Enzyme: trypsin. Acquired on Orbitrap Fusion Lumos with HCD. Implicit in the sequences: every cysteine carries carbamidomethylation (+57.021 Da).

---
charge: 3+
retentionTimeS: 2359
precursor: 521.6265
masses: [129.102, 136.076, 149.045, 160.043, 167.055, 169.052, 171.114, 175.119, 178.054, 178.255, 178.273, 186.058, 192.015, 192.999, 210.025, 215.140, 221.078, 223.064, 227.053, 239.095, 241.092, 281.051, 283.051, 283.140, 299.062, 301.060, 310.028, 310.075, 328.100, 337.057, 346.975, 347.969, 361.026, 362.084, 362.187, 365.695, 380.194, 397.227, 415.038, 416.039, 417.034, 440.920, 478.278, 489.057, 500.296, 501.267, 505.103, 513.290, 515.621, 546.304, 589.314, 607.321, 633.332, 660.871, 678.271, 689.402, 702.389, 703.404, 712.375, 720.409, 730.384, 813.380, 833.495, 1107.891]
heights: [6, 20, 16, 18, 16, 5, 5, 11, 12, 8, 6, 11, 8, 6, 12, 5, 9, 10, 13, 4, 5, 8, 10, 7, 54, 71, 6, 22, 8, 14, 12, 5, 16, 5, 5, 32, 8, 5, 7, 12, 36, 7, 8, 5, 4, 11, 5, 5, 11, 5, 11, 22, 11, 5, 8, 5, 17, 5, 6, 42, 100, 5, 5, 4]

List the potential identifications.
ELHINLIPSKQDR - 99%

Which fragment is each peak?
175.119 y1, 215.140 a2, 362.187 b3-18, 365.695 y6^2, 380.194 b3, 440.920 y11^3, 478.278 LHIN internal, 515.621 prec-18^3, 546.304 y4, 589.314 b5-18, 607.321 b5, 633.332 y5, 660.871 y11^2, 702.389 b6-18, 712.375 y6-18, 720.409 b6, 730.384 y6, 833.495 b7